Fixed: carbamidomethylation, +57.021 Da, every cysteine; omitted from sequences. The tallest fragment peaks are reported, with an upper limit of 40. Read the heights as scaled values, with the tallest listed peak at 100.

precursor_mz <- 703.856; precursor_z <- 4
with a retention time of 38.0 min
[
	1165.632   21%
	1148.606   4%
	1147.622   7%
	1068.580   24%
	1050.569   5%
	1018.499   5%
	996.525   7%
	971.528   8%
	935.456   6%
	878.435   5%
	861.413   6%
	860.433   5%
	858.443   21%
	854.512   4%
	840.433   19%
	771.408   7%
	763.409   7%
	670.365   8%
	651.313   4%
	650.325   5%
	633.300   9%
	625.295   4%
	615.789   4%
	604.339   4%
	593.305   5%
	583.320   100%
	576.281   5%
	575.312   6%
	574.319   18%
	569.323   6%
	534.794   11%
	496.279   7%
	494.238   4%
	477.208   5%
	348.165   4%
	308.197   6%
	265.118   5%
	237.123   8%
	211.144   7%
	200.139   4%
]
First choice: no peptide assigned
Neutral mass: 2811.395 Da

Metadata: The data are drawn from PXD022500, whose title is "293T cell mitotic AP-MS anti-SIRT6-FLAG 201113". Organism of origin: Homo sapiens. Recorded for this sample: strain: HEK293T; material: cells; treatment: paclitaxel (mitotic arrest); time: mitosis; medium: DMEM with 10% fetal bovine serum; extract: anti-FLAG immunoprecipitation, in-gel digest. The digestion used trypsin. Precursors were fragmented using HCD; instrument: Q Exactive HF.